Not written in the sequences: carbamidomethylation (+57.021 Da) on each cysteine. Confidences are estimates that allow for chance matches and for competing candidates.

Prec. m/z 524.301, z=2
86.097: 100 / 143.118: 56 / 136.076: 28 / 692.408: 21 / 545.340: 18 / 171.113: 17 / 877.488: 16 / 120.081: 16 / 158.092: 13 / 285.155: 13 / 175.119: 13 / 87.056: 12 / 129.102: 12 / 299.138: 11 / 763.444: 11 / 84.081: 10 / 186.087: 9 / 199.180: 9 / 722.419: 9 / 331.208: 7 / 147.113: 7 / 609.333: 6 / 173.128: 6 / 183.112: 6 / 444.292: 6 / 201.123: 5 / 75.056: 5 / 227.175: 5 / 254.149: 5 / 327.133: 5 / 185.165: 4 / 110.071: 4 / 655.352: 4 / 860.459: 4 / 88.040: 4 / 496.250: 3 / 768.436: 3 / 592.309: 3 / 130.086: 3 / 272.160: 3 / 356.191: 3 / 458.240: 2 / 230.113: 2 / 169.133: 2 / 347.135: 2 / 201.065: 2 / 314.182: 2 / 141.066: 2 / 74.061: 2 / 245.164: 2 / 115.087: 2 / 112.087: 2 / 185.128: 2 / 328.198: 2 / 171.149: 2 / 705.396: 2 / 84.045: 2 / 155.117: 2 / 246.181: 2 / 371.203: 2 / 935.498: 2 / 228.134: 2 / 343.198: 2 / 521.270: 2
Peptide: GINAFTLGVR, almost certain, 99%
Modified residues: none
Calculated mass: 1046.5873 Da
Explained intensity: 65%
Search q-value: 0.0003
Source protein: Purine-binding protein (Cst_c15890, L7VKB3)
Residues: 175-184
Neutral mass: 1046.587 Da
Fragment matches: 74.061 [imm T], 86.097 [imm L/I], 87.056 [imm N], 112.087 [imm R-NH3], 120.081 [imm F], 143.118 [a2+], 158.092 [y1-NH3+], 171.113 [b2+], 175.119 [y1+], 186.087 [internal-NA], 228.134 [internal-IN], 254.149 [internal-TLG-H2O], 272.160 [internal-TLG], 285.155 [b3+], 314.182 [y3-NH3+], 328.198 [a4+], 331.208 [y3+], 356.191 [b4+], 444.292 [y4+], 545.340 [y5+], 692.408 [y6+], 763.444 [y7+], 860.459 [y8-NH3+], 877.488 [y8+]

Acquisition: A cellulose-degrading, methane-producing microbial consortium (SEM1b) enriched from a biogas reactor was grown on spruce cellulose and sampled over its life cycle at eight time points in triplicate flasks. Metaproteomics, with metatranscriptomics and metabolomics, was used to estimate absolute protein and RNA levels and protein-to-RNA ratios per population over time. Recorded for this sample: organism: SEM1b microbial consortium (Ruminiclostridium thermocellum, Coprothermobacter proteolyticus, Methanothermobacter thermautotrophicus and others); material: cells from culture; medium: spruce cellulose medium; time: 13 h. Protein digestion was performed with trypsin. Mass spectrometer: Q Exactive. Fragmentation method: HCD.